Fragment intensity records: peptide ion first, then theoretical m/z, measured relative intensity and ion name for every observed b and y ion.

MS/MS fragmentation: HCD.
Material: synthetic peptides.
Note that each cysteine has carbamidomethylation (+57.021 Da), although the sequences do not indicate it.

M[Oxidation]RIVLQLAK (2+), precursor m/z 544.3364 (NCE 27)
mass:147.113 | y:100 | id:y1
mass:218.150 | y:100 | id:y2
mass:379.223 | y:100 | id:b6++
mass:435.765 | y:50 | id:b7++
mass:757.439 | y:100 | id:b6
mass:870.523 | y:50 | id:b7
mass:941.560 | y:100 | id:b8

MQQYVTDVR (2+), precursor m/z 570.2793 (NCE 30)
mass:175.119 | y:11 | id:y1
mass:260.106 | y:56 | id:b2
mass:274.187 | y:83 | id:y2
mass:388.165 | y:19 | id:b3
mass:389.214 | y:6 | id:y3
mass:490.262 | y:30 | id:y4
mass:504.759 | y:1 | id:y8++
mass:551.228 | y:5 | id:b4
mass:589.330 | y:30 | id:y5
mass:752.394 | y:59 | id:y6
mass:880.452 | y:100 | id:y7
mass:1008.511 | y:7 | id:y8

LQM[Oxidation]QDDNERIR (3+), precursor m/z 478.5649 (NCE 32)
mass:175.119 | y:16 | id:y1
mass:222.656 | y:4 | id:y3++
mass:242.150 | y:22 | id:b2
mass:288.203 | y:7 | id:y2
mass:344.198 | y:51 | id:y5++
mass:401.712 | y:46 | id:y6++
mass:444.304 | y:6 | id:y3
mass:459.225 | y:24 | id:y7++
mass:523.255 | y:53 | id:y8++
mass:596.772 | y:100 | id:y9++
mass:660.802 | y:25 | id:y10++
mass:687.390 | y:6 | id:y5

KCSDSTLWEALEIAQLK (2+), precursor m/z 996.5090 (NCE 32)
mass:147.113 | y:41 | id:y1
mass:260.197 | y:63 | id:y2
mass:289.133 | y:41 | id:b2
mass:376.165 | y:12 | id:b3
mass:388.255 | y:37 | id:y3
mass:459.293 | y:100 | id:y4
mass:489.721 | y:4 | id:b8++
mass:491.192 | y:49 | id:b4
mass:554.242 | y:22 | id:b9++
mass:572.377 | y:57 | id:y5
mass:578.224 | y:12 | id:b5
mass:589.761 | y:45 | id:b10++
mass:646.303 | y:14 | id:b11++
mass:679.272 | y:18 | id:b6
mass:701.419 | y:37 | id:y6
mass:710.824 | y:31 | id:b12++
mass:767.366 | y:4 | id:b13++
mass:792.356 | y:51 | id:b7
mass:802.885 | y:4 | id:b14++
mass:808.930 | y:6 | id:y14++
mass:814.503 | y:24 | id:y7
mass:852.446 | y:14 | id:y15++
mass:885.540 | y:51 | id:y8
mass:923.456 | y:4 | id:b16++
mass:978.435 | y:37 | id:b8
mass:1014.583 | y:51 | id:y9
mass:1107.478 | y:31 | id:b9
mass:1200.662 | y:69 | id:y10
mass:1291.599 | y:22 | id:b11
mass:1313.746 | y:24 | id:y11
mass:1414.794 | y:12 | id:y12
mass:1420.641 | y:41 | id:b12
mass:1501.826 | y:16 | id:y13
mass:1533.725 | y:12 | id:b13
mass:1604.762 | y:14 | id:b14
mass:1616.853 | y:10 | id:y14
mass:1703.885 | y:18 | id:y15
mass:1732.821 | y:8 | id:b15
mass:1863.916 | y:10 | id:y16

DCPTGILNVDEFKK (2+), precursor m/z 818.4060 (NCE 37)
mass:147.113 | y:29 | id:y1
mass:275.208 | y:46 | id:y2
mass:276.065 | y:98 | id:b2
mass:373.118 | y:4 | id:b3
mass:422.276 | y:60 | id:y3
mass:474.165 | y:4 | id:b4
mass:496.774 | y:4 | id:y8++
mass:531.187 | y:19 | id:b5
mass:551.319 | y:54 | id:y4
mass:581.827 | y:2 | id:y10++
mass:632.351 | y:10 | id:y11++
mass:644.271 | y:4 | id:b6
mass:666.346 | y:52 | id:y5
mass:680.877 | y:15 | id:y12++
mass:765.414 | y:38 | id:y6
mass:879.457 | y:75 | id:y7
mass:992.541 | y:100 | id:y8
mass:1105.625 | y:19 | id:y9
mass:1162.647 | y:71 | id:y10
mass:1263.694 | y:44 | id:y11
mass:1360.747 | y:48 | id:y12

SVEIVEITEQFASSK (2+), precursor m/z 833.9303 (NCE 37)
mass:147.113 | y:8 | id:y1
mass:187.108 | y:75 | id:b2
mass:234.145 | y:10 | id:y2
mass:316.150 | y:100 | id:b3
mass:321.177 | y:24 | id:y3
mass:392.214 | y:20 | id:y4
mass:429.234 | y:25 | id:b4
mass:528.303 | y:4 | id:b5
mass:539.282 | y:23 | id:y5
mass:657.345 | y:3 | id:b6
mass:667.341 | y:14 | id:y6
mass:796.384 | y:13 | id:y7
mass:897.431 | y:34 | id:y8
mass:1010.515 | y:19 | id:y9
mass:1139.558 | y:25 | id:y10
mass:1238.626 | y:20 | id:y11
mass:1351.710 | y:5 | id:y12

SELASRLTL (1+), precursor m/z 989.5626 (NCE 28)
mass:217.082 | y:6 | id:b2
mass:330.166 | y:19 | id:b3
mass:401.203 | y:16 | id:b4
mass:488.235 | y:9 | id:b5
mass:644.336 | y:51 | id:b6
mass:660.404 | y:8 | id:y6
mass:757.420 | y:17 | id:b7
mass:773.488 | y:100 | id:y7
mass:858.468 | y:29 | id:b8

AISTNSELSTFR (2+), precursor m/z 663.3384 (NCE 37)
mass:175.119 | y:38 | id:y1
mass:185.128 | y:65 | id:b2
mass:272.160 | y:11 | id:b3
mass:322.187 | y:12 | id:y2
mass:423.235 | y:14 | id:y3
mass:510.267 | y:52 | id:y4
mass:623.351 | y:79 | id:y5
mass:752.394 | y:39 | id:y6
mass:839.426 | y:69 | id:y7
mass:953.469 | y:59 | id:y8
mass:1054.516 | y:32 | id:y9
mass:1141.548 | y:100 | id:y10
mass:1151.558 | y:3 | id:b11

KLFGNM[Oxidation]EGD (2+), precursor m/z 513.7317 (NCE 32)
mass:134.045 | y:100 | id:y1
mass:191.066 | y:77 | id:y2
mass:242.186 | y:23 | id:b2
mass:354.181 | y:27 | id:b6++
mass:389.255 | y:33 | id:b3
mass:446.276 | y:9 | id:b4
mass:467.144 | y:8 | id:y4
mass:560.319 | y:31 | id:b5
mass:707.354 | y:31 | id:b6
mass:785.277 | y:9 | id:y7
mass:836.397 | y:30 | id:b7
mass:893.419 | y:11 | id:b8